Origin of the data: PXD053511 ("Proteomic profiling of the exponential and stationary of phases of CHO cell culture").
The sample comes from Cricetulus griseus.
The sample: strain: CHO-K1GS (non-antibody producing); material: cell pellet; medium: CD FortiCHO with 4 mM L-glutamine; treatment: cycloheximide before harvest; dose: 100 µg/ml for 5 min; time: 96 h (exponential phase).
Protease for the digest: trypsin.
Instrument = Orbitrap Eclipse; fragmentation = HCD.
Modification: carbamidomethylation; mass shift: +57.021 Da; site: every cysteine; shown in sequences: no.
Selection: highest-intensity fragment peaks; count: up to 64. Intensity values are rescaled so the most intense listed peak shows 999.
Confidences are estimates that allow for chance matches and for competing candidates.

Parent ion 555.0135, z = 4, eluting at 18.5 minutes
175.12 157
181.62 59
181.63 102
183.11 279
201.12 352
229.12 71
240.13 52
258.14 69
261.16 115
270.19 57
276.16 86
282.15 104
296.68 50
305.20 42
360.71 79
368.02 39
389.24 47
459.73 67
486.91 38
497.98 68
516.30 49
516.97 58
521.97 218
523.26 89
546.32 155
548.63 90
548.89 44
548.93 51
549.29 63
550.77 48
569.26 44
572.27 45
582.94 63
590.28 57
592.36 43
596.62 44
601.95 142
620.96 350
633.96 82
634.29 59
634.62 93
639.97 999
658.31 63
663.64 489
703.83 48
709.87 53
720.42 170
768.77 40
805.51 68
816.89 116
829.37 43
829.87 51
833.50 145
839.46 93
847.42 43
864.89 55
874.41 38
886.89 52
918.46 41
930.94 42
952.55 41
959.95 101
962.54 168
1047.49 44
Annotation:
ion	m/z
y2 +NK	261.16
y5 +EAE	590.28
y7 +EK	847.42
y8 +A	918.46
y8 2+	459.73
y9 +E	1047.49
y14 2+	816.89
y15 3+ +N	582.94
y16 3+ +G	601.95
y17 2+ +G	930.94
y17 3+	620.96
y18 3+ +G	639.97
y19 3+ +A	663.64
y19 4+	497.98
b2 +EV	229.12
y5-H2O	572.27
b3-H2O	282.15
a2	201.12
internal EK-H2O	240.13
internal EK	258.14
Candidate peptides:
#1 EVAGGGNDENKVEAEKEAENK 99%
Modified residues: none | Elemental formula: C89H145N27O39 | Intensity explained: 49% | Bond coverage: 11 of 20 | Measured neutral mass: 2216.025 Da | Order not shown by the fragments: E1-V2, D8-V12, E15-K16, E17-E19, N20-K21
Probably mixed in: RLPPQQIEK [z=2] - b2 270.19, y2 276.16, y3 389.24, b5 592.36, b6 720.42, b7 833.50, y7 839.46, y8 952.55, b8 962.54